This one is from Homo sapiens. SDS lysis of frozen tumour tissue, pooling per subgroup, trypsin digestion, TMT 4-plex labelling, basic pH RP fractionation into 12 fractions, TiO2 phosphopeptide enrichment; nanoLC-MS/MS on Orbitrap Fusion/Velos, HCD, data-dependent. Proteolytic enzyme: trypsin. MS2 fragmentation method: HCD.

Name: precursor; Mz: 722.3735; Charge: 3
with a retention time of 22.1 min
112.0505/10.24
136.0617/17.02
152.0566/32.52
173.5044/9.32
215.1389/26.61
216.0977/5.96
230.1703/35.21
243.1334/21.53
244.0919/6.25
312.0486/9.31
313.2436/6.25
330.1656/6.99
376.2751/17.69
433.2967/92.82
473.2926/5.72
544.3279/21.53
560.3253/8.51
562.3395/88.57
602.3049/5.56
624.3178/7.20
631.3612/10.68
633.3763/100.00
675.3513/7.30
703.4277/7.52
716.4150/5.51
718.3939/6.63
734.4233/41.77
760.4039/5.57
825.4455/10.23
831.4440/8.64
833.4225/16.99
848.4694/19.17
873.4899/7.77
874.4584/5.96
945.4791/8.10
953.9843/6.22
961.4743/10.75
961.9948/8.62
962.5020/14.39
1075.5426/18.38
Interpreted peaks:
- y1 +K[TMT6plex], 376.2751
- y2 +G, 433.2967
- y3 +E, 562.3395
- y4 +A, 633.3763
- y5 +T, 734.4233
- y6 +N, 848.4694
- y7 +N, 962.5020
- y11^2, 825.4455
- y14^2 +SAD, 961.9948
- b2 +LE, 243.1334
- b3 +S, 330.1656
- b6 +ADK[TMT6plex], 873.4899
- b8 +SD, 1075.5426
- b9^2 +Q, 602.3049
- y3-H2O, 544.3279
- y5-H2O, 716.4150
- y6-NH3, 831.4440
- y7-NH3, 945.4791
- a2, 215.1389
- int(NT), 216.0977
- int(DQ), 244.0919
- int(DK[TMT6plex]), 473.2926
- int(DK[TMT6plex]S), 560.3253
- int(SADK[TMT6plex]), 631.3612
- int(DK[TMT6plex]SD), 675.3513
- whole tag, 230.1703
Proposed peptide: LESADK[TMT6plex]SDQNNTAEGK[TMT6plex] - confident, 99%
Modifications: a TMT 6/10/11-plex tag on K6 and a TMT 6/10/11-plex tag on K16; Chemical formula: C83[13C]8H151N23[15N]2O35; Cleavages seen: 12 of 15; From protein: THUMP domain-containing protein 1 (THUMPD1, Q9NXG2); Species: Homo sapiens; Measured neutral mass: 2164.099 Da